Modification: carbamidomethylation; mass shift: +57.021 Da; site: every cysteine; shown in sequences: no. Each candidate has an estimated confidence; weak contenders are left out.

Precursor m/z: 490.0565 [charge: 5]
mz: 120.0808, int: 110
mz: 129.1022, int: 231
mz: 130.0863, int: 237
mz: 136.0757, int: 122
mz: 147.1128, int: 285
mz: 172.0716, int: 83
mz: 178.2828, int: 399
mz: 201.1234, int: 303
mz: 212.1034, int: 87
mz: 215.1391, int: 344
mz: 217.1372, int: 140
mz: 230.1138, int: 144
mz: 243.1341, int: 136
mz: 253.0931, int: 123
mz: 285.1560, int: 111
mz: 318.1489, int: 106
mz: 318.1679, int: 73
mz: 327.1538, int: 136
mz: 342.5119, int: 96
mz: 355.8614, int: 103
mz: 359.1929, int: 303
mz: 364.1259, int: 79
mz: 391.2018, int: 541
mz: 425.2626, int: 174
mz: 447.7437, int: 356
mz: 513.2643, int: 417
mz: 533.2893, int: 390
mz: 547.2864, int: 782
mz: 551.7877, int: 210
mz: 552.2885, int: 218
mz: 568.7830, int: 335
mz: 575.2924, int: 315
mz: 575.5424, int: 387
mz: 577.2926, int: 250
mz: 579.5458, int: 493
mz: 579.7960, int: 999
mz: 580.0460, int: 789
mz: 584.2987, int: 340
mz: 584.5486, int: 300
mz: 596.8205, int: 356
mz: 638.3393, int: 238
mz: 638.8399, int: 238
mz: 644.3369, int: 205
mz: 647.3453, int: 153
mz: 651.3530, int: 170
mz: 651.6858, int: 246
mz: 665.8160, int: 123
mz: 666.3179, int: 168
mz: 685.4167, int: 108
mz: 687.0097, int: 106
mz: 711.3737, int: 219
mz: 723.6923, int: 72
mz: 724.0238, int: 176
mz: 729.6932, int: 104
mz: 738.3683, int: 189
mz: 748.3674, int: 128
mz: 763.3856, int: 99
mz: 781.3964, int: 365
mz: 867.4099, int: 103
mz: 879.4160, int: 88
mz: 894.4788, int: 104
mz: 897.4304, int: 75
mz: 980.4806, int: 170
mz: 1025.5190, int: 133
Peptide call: IEDHSIRELVTQMIHREPDK
Est. probability: 99%
Modified residues: none; Monoisotopic mass: 2445.2434 Da; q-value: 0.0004; Species: Homo sapiens
Fragment matches:
- b(9) 2+, 547.2864
- y(6) 2+, 391.2018
- y(8) 2+, 513.2643
- y(6), 781.3964
- y(7) 2+, 447.7437
- b(10) 2+, 596.8205
- a(2), 215.1391
- y(9)-NH3 2+, 568.7830
- y(3), 359.1929
- int SI, 201.1234
- y(1), 147.1128
- y(9) 2+, 577.2926
- y(16) 3+ iso1, 651.6858
- b(11)-H2O 2+ iso1, 638.8399
- b(11)-H2O 2+, 638.3393
- y(1)-NH3, 130.0863
- y(1)-H2O, 129.1022
- b(12) 2+, 711.3737
- y(5), 644.3369
- y(16) 3+, 651.3530
- b(8), 980.4806
- b(11) 2+, 647.3453
- int TQ, 230.1138
- b(2), 243.1341
- y(8), 1025.5190
- int DH, 253.0931
- y(7), 894.4788
- y(6)-H2O, 763.3856
- y(8) 3+, 342.5119
- int TQ-H2O, 212.1034

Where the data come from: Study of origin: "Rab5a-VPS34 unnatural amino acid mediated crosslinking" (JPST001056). Sample source (organism): Homo sapiens. The sample: material: SDS-PAGE gel band of crosslinked product (~126 kDa); treatment: crosslinking with Rab5a(Q79L)-GTP carrying BrCO6K at position 84; crosslinking partner: VPS34 complex II. Protease for the digest: trypsin. The instrument was Orbitrap Fusion Lumos.